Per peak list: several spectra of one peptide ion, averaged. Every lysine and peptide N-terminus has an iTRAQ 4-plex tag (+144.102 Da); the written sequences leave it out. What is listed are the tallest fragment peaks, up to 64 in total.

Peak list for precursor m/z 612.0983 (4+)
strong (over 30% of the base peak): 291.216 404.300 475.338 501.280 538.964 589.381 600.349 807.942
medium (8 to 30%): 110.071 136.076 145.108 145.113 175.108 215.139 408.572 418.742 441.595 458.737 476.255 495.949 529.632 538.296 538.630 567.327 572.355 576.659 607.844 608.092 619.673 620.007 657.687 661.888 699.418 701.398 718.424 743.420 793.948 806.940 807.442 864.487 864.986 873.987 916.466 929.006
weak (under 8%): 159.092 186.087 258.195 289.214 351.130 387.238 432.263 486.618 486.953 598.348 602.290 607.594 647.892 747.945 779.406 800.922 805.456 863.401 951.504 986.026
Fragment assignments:
291.216 y1
404.300 y2
475.338 y3
589.381 y4
718.424 y5
747.945 y10(2+)
805.456 y11(2+)
873.987 y12(2+)
258.195 b1
387.238 b2
501.280 b3
600.349 b4
699.418 b5
418.742 b6(2+)
951.504 b7
476.255 b7(2+)
408.572 b8(3+)
661.888 b9(2+)
441.595 b9(3+)
743.420 b10(2+)
495.949 b10(3+)
807.942 b11(2+)
538.964 b11(3+)
864.487 b12(2+)
576.659 b12(3+)
929.006 b13(2+)
619.673 b13(3+)
986.026 b14(2+)
657.687 b14(3+)
572.355 y4-NH3
701.398 y5-NH3
864.986 y12-H2O(2+)
607.594 precursor-H2O(4+)
607.844 precursor-NH3(4+)
186.087 NA internal
110.071 immonium H
136.076 immonium Y
145.108 whole tag
608.092 precursor-NH3(4+) iso1
620.007 b13(3+) iso1
Assignment: IENVVHDKVYEIENAIK
Chance of being right: 0.99
Mods: only the fixed ones
Calculated monoisotopic mass: 2444.3640 Da

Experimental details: Source species: Plasmodium falciparum. Fragmented using HCD.